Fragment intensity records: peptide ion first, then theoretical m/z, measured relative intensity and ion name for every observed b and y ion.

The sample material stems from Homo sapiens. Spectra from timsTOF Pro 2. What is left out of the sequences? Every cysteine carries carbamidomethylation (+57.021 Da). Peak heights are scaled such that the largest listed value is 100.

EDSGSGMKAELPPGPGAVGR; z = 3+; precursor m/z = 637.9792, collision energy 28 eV
peak_mz=710.394 relInt=100 label=y8; peak_mz=355.701 relInt=86 label=y8(2+); peak_mz=553.245 relInt=86 label=b11(2+);
peak_mz=556.320 relInt=84 label=y6; peak_mz=404.227 relInt=79 label=y9(2+); peak_mz=624.857 relInt=74 label=y13(2+);
peak_mz=613.342 relInt=70 label=y7; peak_mz=992.399 relInt=68 label=b10; peak_mz=807.447 relInt=67 label=y9;
peak_mz=459.267 relInt=63 label=y5; peak_mz=664.224 relInt=40 label=b7; peak_mz=834.430 relInt=23 label=y18(2+);
peak_mz=1105.483 relInt=13 label=b11

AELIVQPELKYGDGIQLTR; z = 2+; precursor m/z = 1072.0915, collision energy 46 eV
peak_mz=859.463 relInt=100 label=y8; peak_mz=314.171 relInt=91 label=b3; peak_mz=526.324 relInt=65 label=b5;
peak_mz=1121.656 relInt=57 label=b10; peak_mz=654.382 relInt=54 label=b6; peak_mz=687.415 relInt=48 label=y6;
peak_mz=1022.527 relInt=48 label=y9; peak_mz=389.251 relInt=44 label=y3; peak_mz=427.255 relInt=44 label=b4;
peak_mz=1150.621 relInt=33 label=y10; peak_mz=517.309 relInt=31 label=y4; peak_mz=1489.801 relInt=9 label=y13;
peak_mz=1392.748 relInt=8 label=y12

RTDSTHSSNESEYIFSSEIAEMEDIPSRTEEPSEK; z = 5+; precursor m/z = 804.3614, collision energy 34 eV
peak_mz=747.808 relInt=100 label=b13(2+); peak_mz=980.962 relInt=86 label=y17(2+); peak_mz=666.277 relInt=58 label=b12(2+);
peak_mz=924.420 relInt=55 label=y16(2+); peak_mz=1029.438 relInt=55 label=b18(2+); peak_mz=804.350 relInt=40 label=b14(2+);
peak_mz=824.380 relInt=38 label=y14(2+); peak_mz=758.860 relInt=34 label=y13(2+); peak_mz=493.718 relInt=33 label=b9(2+);
peak_mz=601.755 relInt=30 label=b11(2+); peak_mz=1062.506 relInt=30 label=y9; peak_mz=373.183 relInt=28 label=b3;
peak_mz=636.825 relInt=26 label=y11(2+); peak_mz=1262.592 relInt=25 label=y22(2+); peak_mz=558.239 relInt=24 label=b10(2+);
peak_mz=276.155 relInt=23 label=y2; peak_mz=460.240 relInt=23 label=y4; peak_mz=589.283 relInt=23 label=y5;
peak_mz=561.263 relInt=21 label=b5; peak_mz=819.373 relInt=20 label=y7; peak_mz=1088.999 relInt=20 label=y19(2+);
peak_mz=1186.020 relInt=19 label=b21(2+); peak_mz=877.884 relInt=19 label=b15(2+); peak_mz=888.901 relInt=19 label=y15(2+);
peak_mz=1159.559 relInt=16 label=y10; peak_mz=975.474 relInt=16 label=y8; peak_mz=921.400 relInt=16 label=b16(2+);
peak_mz=964.917 relInt=16 label=b17(2+); peak_mz=1045.483 relInt=16 label=y18(2+); peak_mz=393.180 relInt=15 label=b7(2+);
peak_mz=580.283 relInt=15 label=y10(2+); peak_mz=698.322 relInt=15 label=b6; peak_mz=1132.515 relInt=14 label=y20(2+);
peak_mz=1206.050 relInt=14 label=y21(2+); peak_mz=1272.643 relInt=13 label=y11; peak_mz=1085.980 relInt=11 label=b19(2+);
peak_mz=872.386 relInt=11 label=b8; peak_mz=1115.471 relInt=10 label=b10; peak_mz=1121.498 relInt=3 label=b20(2+);
peak_mz=694.339 relInt=3 label=y12(2+); peak_mz=785.354 relInt=3 label=b7

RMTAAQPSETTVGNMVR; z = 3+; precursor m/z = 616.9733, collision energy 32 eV
peak_mz=659.329 relInt=100 label=b6; peak_mz=675.361 relInt=87 label=y6; peak_mz=595.795 relInt=64 label=y11(2+);
peak_mz=576.292 relInt=32 label=y5; peak_mz=972.457 relInt=29 label=b9; peak_mz=776.408 relInt=29 label=y7;
peak_mz=389.197 relInt=28 label=b3; peak_mz=486.732 relInt=27 label=b9(2+); peak_mz=531.271 relInt=17 label=b5;
peak_mz=877.456 relInt=11 label=y8

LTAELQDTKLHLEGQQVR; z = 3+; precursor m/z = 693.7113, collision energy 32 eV
peak_mz=776.416 relInt=100 label=y13(2+); peak_mz=832.958 relInt=90 label=y14(2+); peak_mz=932.997 relInt=72 label=y16(2+);
peak_mz=415.219 relInt=53 label=b4; peak_mz=829.453 relInt=46 label=y7; peak_mz=897.479 relInt=43 label=y15(2+);
peak_mz=483.759 relInt=37 label=y8(2+); peak_mz=587.326 relInt=36 label=y5; peak_mz=712.386 relInt=35 label=y12(2+);
peak_mz=716.369 relInt=32 label=y6; peak_mz=625.841 relInt=32 label=b11(2+); peak_mz=604.349 relInt=31 label=y10(2+);
peak_mz=966.512 relInt=27 label=y8; peak_mz=286.176 relInt=26 label=b3; peak_mz=746.904 relInt=24 label=b13(2+);
peak_mz=654.873 relInt=20 label=y11(2+); peak_mz=274.187 relInt=19 label=y2; peak_mz=682.383 relInt=18 label=b12(2+);
peak_mz=771.388 relInt=18 label=b7; peak_mz=1079.596 relInt=18 label=y9; peak_mz=903.473 relInt=17 label=b16(2+);
peak_mz=528.303 relInt=17 label=b5; peak_mz=983.521 relInt=15 label=y17(2+); peak_mz=1308.738 relInt=15 label=y11;
peak_mz=415.230 relInt=13 label=y7(2+); peak_mz=540.301 relInt=13 label=y9(2+); peak_mz=656.361 relInt=12 label=b6;
peak_mz=1000.531 relInt=11 label=b9; peak_mz=1113.615 relInt=10 label=b10; peak_mz=530.305 relInt=9 label=y4

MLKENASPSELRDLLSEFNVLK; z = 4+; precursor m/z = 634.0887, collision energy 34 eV
peak_mz=245.132 relInt=100 label=b2; peak_mz=687.349 relInt=98 label=b6; peak_mz=736.364 relInt=80 label=b13(2+);
peak_mz=473.308 relInt=72 label=y4; peak_mz=849.448 relInt=70 label=b15(2+); peak_mz=949.535 relInt=65 label=y8;
peak_mz=260.197 relInt=62 label=y2; peak_mz=831.957 relInt=59 label=y14(2+); peak_mz=749.419 relInt=51 label=y6;
peak_mz=792.906 relInt=48 label=b14(2+); peak_mz=774.381 relInt=38 label=b7; peak_mz=723.919 relInt=24 label=y12(2+);
peak_mz=836.451 relInt=22 label=y7; peak_mz=880.483 relInt=15 label=y15(2+); peak_mz=616.312 relInt=10 label=b5

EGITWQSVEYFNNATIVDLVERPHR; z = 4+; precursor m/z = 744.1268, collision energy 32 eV
peak_mz=587.282 relInt=100 label=b5; peak_mz=667.881 relInt=94 label=y11(2+); peak_mz=560.815 relInt=80 label=y9(2+);
peak_mz=453.767 relInt=74 label=y7(2+); peak_mz=817.442 relInt=71 label=y14(2+); peak_mz=703.399 relInt=57 label=y12(2+);
peak_mz=1086.563 relInt=56 label=y18(2+); peak_mz=972.508 relInt=55 label=y16(2+); peak_mz=760.421 relInt=54 label=y13(2+);
peak_mz=715.341 relInt=50 label=b6; peak_mz=1037.029 relInt=44 label=y17(2+); peak_mz=1130.079 relInt=41 label=y19(2+);
peak_mz=1193.547 relInt=33 label=b10; peak_mz=901.441 relInt=31 label=b8; peak_mz=890.976 relInt=29 label=y15(2+)

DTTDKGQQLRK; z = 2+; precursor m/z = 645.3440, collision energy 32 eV
peak_mz=857.532 relInt=100 label=y7; peak_mz=729.437 relInt=70 label=y6; peak_mz=987.474 relInt=66 label=b9;
peak_mz=544.357 relInt=59 label=y4; peak_mz=1073.606 relInt=57 label=y9; peak_mz=672.415 relInt=54 label=y5;
peak_mz=618.273 relInt=49 label=b6; peak_mz=972.559 relInt=48 label=y8; peak_mz=433.157 relInt=45 label=b4;
peak_mz=746.332 relInt=44 label=b7